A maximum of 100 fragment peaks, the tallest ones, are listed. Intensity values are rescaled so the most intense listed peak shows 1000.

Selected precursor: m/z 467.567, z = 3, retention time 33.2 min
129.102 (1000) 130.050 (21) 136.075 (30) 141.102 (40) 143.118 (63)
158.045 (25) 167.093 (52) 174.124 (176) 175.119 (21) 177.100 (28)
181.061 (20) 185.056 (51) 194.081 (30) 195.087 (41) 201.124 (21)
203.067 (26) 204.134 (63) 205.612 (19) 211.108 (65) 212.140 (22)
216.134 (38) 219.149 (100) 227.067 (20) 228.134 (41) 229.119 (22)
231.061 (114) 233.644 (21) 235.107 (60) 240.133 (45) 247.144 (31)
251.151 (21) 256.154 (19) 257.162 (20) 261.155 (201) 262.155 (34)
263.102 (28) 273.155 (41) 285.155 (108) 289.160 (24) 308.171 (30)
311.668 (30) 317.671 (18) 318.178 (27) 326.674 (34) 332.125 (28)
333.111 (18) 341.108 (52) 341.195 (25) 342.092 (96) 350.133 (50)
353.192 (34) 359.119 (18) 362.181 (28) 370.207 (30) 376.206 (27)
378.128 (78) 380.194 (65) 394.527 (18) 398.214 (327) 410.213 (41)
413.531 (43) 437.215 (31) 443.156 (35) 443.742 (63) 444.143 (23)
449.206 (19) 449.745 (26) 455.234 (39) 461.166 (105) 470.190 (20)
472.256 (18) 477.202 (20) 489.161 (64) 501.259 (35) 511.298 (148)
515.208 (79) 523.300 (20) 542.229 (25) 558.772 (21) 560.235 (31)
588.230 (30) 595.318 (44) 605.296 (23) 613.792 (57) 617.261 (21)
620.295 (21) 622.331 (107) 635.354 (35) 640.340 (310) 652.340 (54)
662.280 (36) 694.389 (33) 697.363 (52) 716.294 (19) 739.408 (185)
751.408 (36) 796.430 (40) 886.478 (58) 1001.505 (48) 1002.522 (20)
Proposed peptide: (cam)-TM(ox)ENLVELHNK (0.65)
Neutral mass: 1399.679 Da
Annotation: 129.102 -> y1-H2O, 256.154 -> y4++, 261.155 -> y2, 311.668 -> y5-H2O++, 362.181 -> internal-ELH-H2O, 370.207 -> y6++, 380.194 -> internal-ELH, 398.214 -> y3, 511.298 -> y4, 622.331 -> y5-H2O, 640.340 -> y5, 662.280 -> b5, 739.408 -> y6

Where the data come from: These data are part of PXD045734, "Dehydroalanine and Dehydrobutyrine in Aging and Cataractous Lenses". Sample species: Homo sapiens. Sample details: material: lens fiber cells; extract: urea-insoluble fraction; lens region: outer nucleus. The protein sample was treated with trypsin for digestion. Instrument: Q Exactive; fragmentation: HCD.